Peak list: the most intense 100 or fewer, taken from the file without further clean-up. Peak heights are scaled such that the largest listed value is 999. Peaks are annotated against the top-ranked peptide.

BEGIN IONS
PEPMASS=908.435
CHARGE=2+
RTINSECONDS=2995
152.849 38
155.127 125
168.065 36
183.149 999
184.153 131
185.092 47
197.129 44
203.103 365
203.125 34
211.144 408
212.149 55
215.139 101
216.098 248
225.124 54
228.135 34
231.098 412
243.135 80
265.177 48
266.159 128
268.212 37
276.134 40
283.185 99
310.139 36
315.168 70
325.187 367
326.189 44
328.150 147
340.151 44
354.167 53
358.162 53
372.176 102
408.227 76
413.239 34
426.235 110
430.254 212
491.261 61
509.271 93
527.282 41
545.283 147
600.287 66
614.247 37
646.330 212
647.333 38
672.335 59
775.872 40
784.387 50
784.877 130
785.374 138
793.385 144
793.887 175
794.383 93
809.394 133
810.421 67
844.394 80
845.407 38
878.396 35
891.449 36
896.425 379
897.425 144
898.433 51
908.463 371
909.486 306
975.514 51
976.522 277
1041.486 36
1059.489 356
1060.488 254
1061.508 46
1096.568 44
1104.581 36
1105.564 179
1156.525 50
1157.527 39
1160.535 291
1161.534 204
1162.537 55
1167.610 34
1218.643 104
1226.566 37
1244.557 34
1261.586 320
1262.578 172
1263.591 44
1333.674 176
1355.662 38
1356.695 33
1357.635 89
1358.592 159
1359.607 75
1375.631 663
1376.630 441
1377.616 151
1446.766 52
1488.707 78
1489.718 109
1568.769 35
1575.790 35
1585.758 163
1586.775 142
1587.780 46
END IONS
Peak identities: 155.127 (y1+) | 183.149 (int(PI-CO)) | 184.153 (int(PI-CO) isotope) | 203.103 (a2+) | 211.144 (int(PI)) | 212.149 (int(PI) isotope) | 216.098 (int(NT)) | 228.135 (int(IN)) | 231.098 (b2+) | 265.177 (y2-H2O+) | 266.159 (y2-NH3+) | 276.134 (int(FQ)) | 283.185 (y2+) | 310.139 (b3-H2O+) | 325.187 (int(PIN)) | 326.189 (int(PIN) isotope) | 328.150 (b3+) | 426.235 (int(PINT)) | 430.254 (y3+) | 527.282 (int(PINTT)) | 545.283 (y4+) | 646.330 (y5+) | 647.333 (y5+ isotope) | 784.387 (y13-H2O++) | 784.877 (y13-NH3++) | 785.374 (y13-NH3++ isotope) | 793.385 (y13++) | 793.887 (y13++ isotope) | 794.383 (y13++ 2nd isotope) | 809.394 (y6+) | 896.425 (y7+) | 897.425 (y7+ isotope) | 898.433 (y7+ 2nd isotope) | 1041.486 (y8-H2O+) | 1059.489 (y8+) | 1060.488 (y8+ isotope) | 1160.535 (y9+) | 1161.534 (y9+ isotope) | 1162.537 (y9+ 2nd isotope) | 1244.557 (y10-NH3+) | 1261.586 (y10+) | 1358.592 (y11-NH3+) | 1359.607 (y11-NH3+ isotope) | 1375.631 (y11+) | 1376.630 (y11+ isotope) | 1488.707 (y12+) | 1489.718 (y12+ isotope) | 1585.758 (y13+)
Putative peptide: TEPINTTYSYTDFQK[Label:13C(6)15N(2)] 99%
Mods: a heavy SILAC label on K15
Chemical formula: C75[13C]6H118N16[15N]2O29
Calculated mass: 1814.8454 Da
Explained intensity: 69%
Backbone bonds with an ion: 13 of 14
Source protein: DDB1- and CUL4-associated factor 16 (DCAF16, Q9NXF7)
Protein positions: 192-206
Organism: Homo sapiens
Precursor neutral mass: 1814.855 Da
Order not shown by the fragments: T1-E2

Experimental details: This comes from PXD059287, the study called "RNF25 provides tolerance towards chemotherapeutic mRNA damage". The sample originates from Homo sapiens. Sample details: strain: HAP1; material: cells; dose: 5 µM; time: 4 hours; extract: diGly (ubiquitin remnant) peptide enrichment. For digestion, trypsin was used. Precursors were fragmented using HCD; instrument: Q Exactive Plus.